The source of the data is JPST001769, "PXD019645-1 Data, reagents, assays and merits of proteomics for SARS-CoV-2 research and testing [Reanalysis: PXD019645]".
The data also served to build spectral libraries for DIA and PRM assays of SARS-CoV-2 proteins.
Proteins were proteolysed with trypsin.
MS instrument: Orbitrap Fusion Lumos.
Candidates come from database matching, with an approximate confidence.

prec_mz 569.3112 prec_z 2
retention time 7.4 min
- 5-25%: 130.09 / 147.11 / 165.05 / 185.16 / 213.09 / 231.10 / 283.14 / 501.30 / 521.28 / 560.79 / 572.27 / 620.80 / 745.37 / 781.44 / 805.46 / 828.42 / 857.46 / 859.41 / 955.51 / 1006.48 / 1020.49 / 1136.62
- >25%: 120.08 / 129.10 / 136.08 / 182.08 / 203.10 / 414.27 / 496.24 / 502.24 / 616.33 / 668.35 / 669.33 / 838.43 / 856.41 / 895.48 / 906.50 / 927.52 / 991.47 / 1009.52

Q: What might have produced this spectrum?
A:
1. KNNIFAQFR | almost certain

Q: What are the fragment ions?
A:
mz,ion
521.28,y4
668.35,y5
781.44,y6
895.48,y7
1009.52,y8
120.08,immonium F

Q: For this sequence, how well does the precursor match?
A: Error -1.1 ppm vs. calculated m/z 569.3118.